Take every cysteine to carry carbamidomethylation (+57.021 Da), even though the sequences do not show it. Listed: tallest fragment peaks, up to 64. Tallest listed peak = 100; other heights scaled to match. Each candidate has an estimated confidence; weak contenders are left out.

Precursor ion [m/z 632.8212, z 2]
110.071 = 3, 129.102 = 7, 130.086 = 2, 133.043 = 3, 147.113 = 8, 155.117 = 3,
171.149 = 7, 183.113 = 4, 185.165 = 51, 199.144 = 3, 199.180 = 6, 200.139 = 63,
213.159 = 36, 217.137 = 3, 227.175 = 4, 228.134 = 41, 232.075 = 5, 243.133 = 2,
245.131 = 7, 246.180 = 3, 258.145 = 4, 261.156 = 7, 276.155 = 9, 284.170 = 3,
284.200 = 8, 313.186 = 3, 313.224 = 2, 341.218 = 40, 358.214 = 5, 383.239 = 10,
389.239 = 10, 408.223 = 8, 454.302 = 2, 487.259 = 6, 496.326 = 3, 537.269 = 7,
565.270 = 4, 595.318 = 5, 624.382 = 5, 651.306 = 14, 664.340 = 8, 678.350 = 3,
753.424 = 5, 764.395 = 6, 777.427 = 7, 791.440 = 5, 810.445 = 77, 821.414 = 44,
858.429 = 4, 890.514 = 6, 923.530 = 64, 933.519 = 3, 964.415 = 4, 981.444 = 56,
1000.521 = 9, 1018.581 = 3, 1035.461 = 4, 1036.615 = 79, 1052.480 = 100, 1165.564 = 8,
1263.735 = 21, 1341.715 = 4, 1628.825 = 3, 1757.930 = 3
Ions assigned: 147.113 y1; 261.156 y2; 408.223 y3; 537.269 y4; 651.306 y5; 764.395 y6; 821.414 y7; 981.444 y8; 1052.480 y9; 1165.564 y10; 213.159 b2; 284.200 b3; 129.102 y1-H2O; 130.086 y1-NH3; 964.415 y8-NH3; 1035.461 y9-NH3; 185.165 a2; 133.043 immonium C(cam)
Candidate: VLACGLNEFNK (0.99)
PTMs: only the fixed ones
Calculated monoisotopic mass: 1263.6282 Da
Cleavages seen: 10 of 10
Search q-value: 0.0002
Neutral mass: 1263.628 Da
Likely also present: NILIGEQLHVK/2 at m/z 632.37, with 228.134 b2; 246.180 y2; 341.218 b3; 383.239 y3; 454.302 b4; 496.326 y4; 624.382 y5; 753.424 y6; 810.445 y7; 923.530 y8; 1036.615 y9

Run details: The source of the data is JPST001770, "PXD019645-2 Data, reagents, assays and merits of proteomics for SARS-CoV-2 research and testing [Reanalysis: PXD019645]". Proteolysis: trypsin. Measurements were performed with Orbitrap Fusion Lumos as the instrument.